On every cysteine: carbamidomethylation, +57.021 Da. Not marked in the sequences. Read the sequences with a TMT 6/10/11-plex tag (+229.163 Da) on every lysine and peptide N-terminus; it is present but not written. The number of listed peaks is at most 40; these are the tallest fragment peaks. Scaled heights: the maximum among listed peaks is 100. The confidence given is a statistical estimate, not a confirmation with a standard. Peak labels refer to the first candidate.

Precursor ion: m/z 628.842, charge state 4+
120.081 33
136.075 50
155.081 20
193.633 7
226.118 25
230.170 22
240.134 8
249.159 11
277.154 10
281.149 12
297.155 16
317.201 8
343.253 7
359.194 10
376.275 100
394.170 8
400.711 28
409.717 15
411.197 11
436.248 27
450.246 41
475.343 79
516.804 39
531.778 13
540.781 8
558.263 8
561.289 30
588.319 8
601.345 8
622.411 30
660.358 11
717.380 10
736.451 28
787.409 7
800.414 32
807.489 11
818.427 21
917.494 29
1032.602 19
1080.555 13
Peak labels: 376.275 (y1), 475.343 (y2), 622.411 (y3), 736.451 (y4), 807.489 (y5), 1032.602 (y8), 516.804 (y8^2), 317.201 (b1), 561.289 (b3), 660.358 (b4), 717.380 (b5), 818.427 (b6), 917.494 (b7), 1080.555 (b8), 800.414 (b6-H2O), 155.081 (internal PG), 226.118 (internal PGA), 249.159 (internal YL-CO), 277.154 (internal YL), 297.155 (internal PGAA), 411.197 (internal PGAAN), 558.263 (internal PGAANF), 120.081 (immonium F), 136.075 (immonium Y), 230.170 (intact tag)
First choice: SPM(+15.99)VGTVYLASEPGAANFVK
Conf.: 99%
Other candidates: none close
PTMs: oxidation on M3 | Backbone bonds with an ion: 13 of 19 | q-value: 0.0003 | From protein: Biotin carboxyl carrier protein of acetyl-CoA carboxylase (D0Y83_08320, A0A222EVZ6) | Position in protein: 92-111 | Measured neutral mass: 2511.339 Da

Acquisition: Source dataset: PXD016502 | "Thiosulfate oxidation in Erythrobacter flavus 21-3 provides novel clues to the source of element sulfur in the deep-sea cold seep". Sample: Qipengyuania flava. Conditions of this sample: strain: 21-3; genome: CP032228; material: cells; genotype: wild type; medium: 2216E marine broth in artificial seawater. The proteins underwent trypsin digestion. The peptide ions were fragmented by HCD; the mass spectrometer was Q Exactive Plus.